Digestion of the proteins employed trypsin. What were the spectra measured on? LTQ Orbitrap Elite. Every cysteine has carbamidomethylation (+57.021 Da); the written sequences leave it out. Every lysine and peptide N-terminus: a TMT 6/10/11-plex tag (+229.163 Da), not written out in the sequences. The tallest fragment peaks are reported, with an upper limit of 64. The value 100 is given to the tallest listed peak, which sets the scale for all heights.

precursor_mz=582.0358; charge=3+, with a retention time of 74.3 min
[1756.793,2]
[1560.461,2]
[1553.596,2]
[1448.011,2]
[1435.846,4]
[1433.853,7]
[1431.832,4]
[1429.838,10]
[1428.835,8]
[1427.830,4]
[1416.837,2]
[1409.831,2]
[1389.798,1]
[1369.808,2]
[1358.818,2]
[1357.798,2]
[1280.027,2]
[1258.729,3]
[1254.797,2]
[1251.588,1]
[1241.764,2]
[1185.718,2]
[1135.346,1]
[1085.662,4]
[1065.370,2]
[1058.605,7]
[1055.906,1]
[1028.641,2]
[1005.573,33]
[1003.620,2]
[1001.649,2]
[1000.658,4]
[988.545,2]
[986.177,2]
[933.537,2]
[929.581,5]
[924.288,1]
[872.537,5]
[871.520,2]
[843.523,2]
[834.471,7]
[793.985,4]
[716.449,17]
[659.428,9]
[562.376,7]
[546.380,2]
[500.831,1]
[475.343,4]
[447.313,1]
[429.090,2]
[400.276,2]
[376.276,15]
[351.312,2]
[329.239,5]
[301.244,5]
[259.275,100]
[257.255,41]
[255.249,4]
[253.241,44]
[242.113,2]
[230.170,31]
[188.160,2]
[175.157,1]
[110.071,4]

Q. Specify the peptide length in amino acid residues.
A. The peptide has 11 residues.

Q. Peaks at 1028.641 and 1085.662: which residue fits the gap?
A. The spacing of 57.021 matches glycine (G), whose residue mass is 57.021.

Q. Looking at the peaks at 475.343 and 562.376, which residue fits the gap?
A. Between the peaks lies a gap of 87.033, matching serine (S), for which the residue mass is 87.032.

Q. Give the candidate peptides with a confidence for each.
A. VKGEGVGPSVK (prob. 99%)

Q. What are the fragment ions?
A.
- 230.17: intact tag
- 301.24: a1
- 329.24: b1
- 376.28: y1
- 475.34: y2
- 562.38: y3
- 659.43: y4
- 716.45: y5
- 872.54: y7
- 929.58: b5
- 1000.66: a6
- 1028.64: b6
- 1058.61: y9
- 1085.66: b7

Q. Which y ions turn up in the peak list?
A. y1, y2, y3, y4, y5, y7 and y9.

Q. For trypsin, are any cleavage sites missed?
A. Cleavage did not occur after K2; the total is 1.

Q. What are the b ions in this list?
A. b1, b5, b6 and b7.